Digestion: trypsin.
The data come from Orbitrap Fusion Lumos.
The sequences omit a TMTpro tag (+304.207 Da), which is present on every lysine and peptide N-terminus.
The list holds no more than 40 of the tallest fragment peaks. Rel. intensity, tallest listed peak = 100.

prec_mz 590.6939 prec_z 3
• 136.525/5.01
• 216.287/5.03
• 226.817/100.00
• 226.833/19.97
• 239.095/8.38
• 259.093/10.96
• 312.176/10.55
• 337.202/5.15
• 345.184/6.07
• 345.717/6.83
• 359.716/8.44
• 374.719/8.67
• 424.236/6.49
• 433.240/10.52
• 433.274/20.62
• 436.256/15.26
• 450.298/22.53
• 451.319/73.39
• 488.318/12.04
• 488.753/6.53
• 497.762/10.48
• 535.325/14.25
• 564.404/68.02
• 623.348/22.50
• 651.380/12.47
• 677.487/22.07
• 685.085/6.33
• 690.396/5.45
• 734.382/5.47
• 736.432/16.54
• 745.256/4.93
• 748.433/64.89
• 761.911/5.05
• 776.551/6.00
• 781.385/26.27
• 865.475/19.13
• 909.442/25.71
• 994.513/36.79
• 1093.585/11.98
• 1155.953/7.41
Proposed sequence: QW(kyn)LEEVLLK - 90%
PTMs: oxidation to kynurenine on W2; Calculated mass: 1769.0584 Da; Mass error: +0.8 ppm; Explained intensity: 39%; Backbone bonds with an ion: 8 of 8; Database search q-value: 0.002; Observed mass: 1769.060 Da; Order taken from the database: none
Peak annotations: y1 (451.319), y2 (564.404), b5 (994.513), b2 (623.348), y3 (677.487), b1 (433.274), b4 (865.475), b3 (736.432), b6 (1093.585), y4 (776.551)